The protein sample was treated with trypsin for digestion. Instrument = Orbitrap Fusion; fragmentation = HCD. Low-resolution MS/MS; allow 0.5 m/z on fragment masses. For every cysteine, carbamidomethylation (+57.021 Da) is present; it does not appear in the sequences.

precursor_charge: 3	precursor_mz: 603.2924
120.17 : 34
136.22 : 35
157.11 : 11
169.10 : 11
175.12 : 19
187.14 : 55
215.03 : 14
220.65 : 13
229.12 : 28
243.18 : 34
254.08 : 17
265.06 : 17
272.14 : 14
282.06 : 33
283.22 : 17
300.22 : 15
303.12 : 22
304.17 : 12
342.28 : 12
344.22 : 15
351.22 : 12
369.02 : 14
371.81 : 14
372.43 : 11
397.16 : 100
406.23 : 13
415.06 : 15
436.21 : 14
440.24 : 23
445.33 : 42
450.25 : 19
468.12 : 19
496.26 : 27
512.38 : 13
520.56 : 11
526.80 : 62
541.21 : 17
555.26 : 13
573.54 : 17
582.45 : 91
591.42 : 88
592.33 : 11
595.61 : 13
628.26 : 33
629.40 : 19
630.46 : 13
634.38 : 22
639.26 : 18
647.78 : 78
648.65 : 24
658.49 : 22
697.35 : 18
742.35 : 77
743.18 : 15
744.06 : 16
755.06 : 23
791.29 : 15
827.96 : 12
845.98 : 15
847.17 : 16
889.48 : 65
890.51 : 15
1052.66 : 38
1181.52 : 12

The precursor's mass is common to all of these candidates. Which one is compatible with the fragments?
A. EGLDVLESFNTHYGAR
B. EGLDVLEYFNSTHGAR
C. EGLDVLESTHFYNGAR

EGLDVLEYFNSTHGAR, option B.

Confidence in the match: 99%
Matched peaks:
120.17 → immonium F
136.22 → immonium Y
157.11 → y1-18
169.10 → b2-18
175.12 → y1
187.14 → b2
220.65 → y4^2
229.12 → y2-17
272.14 → a3
282.06 → b3-18
300.22 → b3
303.12 → y3
371.81 → y7^2
397.16 → b4-18
415.06 → b4
440.24 → y4
445.33 → y8^2
496.26 → b5-18
526.80 → y9^2
541.21 → y5
591.42 → y10^2
628.26 → y6
634.38 → b11^2
647.78 → y11^2
697.35 → y12^2
742.35 → y7
743.18 → y7 13C
755.06 → y13^2
889.48 → y8
890.51 → y8 13C
1052.66 → y9
1181.52 → y10